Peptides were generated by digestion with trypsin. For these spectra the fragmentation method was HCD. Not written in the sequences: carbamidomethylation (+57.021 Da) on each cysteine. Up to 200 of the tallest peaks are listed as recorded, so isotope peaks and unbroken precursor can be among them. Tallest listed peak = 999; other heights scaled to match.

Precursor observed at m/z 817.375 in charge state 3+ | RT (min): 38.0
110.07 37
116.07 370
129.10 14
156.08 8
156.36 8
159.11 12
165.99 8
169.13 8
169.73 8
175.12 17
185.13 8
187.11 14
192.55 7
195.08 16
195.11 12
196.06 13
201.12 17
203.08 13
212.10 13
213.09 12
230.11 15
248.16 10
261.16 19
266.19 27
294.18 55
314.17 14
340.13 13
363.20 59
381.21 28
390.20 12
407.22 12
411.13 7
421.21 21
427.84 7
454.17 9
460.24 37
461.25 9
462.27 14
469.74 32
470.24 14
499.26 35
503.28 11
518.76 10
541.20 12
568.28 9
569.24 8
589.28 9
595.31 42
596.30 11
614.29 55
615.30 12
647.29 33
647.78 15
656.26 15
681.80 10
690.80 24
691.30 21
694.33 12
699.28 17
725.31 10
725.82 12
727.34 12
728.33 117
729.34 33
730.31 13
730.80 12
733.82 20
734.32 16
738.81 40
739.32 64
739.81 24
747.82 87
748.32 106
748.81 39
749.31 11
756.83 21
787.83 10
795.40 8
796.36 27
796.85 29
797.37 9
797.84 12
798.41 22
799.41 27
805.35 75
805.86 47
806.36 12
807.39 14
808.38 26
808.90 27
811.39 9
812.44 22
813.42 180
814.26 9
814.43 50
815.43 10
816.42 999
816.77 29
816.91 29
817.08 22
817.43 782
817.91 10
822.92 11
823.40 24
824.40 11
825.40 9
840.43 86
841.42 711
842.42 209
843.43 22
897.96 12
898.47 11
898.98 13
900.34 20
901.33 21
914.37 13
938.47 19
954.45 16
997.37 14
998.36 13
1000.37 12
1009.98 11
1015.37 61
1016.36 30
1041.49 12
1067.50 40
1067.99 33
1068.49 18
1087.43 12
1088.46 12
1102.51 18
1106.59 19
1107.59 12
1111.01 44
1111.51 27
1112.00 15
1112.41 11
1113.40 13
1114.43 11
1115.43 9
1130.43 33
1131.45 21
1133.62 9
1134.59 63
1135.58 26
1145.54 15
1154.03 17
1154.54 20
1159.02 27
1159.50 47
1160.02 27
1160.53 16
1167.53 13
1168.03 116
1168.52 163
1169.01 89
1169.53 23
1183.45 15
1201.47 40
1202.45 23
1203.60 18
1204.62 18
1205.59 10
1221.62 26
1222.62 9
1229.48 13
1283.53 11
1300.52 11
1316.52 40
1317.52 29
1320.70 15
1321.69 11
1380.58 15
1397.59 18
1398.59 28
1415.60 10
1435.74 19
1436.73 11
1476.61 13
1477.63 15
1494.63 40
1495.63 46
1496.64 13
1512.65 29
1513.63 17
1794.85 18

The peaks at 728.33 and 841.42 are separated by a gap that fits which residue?
Taking the difference yields 113.09, in agreement with leucine or isoleucine (L/I), residue mass 113.08.

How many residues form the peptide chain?
Residue count: 23.

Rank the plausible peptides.
RLNDN[+0.9840]GGLPPVSVDTEESHDSNP [98%]

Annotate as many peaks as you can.
y1 (116.07) | y2 (230.11) | y5 (569.24) | y6 (656.26) | y10 (1130.43) | y12 (1316.52) | y13 (1415.60) | y14 (1512.65) | y14 2+ (756.83) | y15 2+ (805.35) | b4 (499.26) | b5 (614.29) | b7 (728.33) | b8 (841.42) | b8 2+ (421.21) | b9 (938.47) | b9 2+ (469.74) | b11 (1134.59) | b12 (1221.62) | b13 (1320.70) | b17 (1794.85) | b19 2+ (1009.98) | b20 2+ (1067.50) | b21 2+ (1111.01) | b22 2+ (1168.03) | y2-H2O (212.10) | y2-NH3 (213.09) | y10-H2O (1112.41) | y10-NH3 (1113.40) | y13-H2O (1397.59) | y14-H2O (1494.63) | y14-NH3 (1495.63) | y14-H2O 2+ (747.82) | y14-NH3 2+ (748.32) | y15-NH3 2+ (796.85) | b8-H2O (823.40) | b22-H2O 2+ (1159.02) | b22-NH3 2+ (1159.50) | a8 (813.42) | a11 (1106.59) | VS-CO internal (159.11) | VS internal (187.11) | PP internal (195.11) | PPV internal (294.18) | SHD internal (340.13) | PPVS internal (381.21) | HDSN internal (454.17) | imm H (110.07) | b9 2+ 13C (470.24) | b7 13C (729.34) | y15 2+ 13C (805.86) | y15 2+ 13C2 (806.36) | a8 13C (814.43) | a8 13C2 (815.43) | b8-H2O 13C (824.40) | b8-H2O 13C2 (825.40) | b8 13C (842.42) | b8 13C2 (843.43) | a11 13C (1107.59) | b21 2+ 13C (1111.51) | b22 2+ 13C (1168.52) | b22 2+ 13C2 (1169.01) | b12 13C (1222.62) | y12 13C (1317.52) | y13-H2O 13C (1398.59) | y14-NH3 13C (1496.64)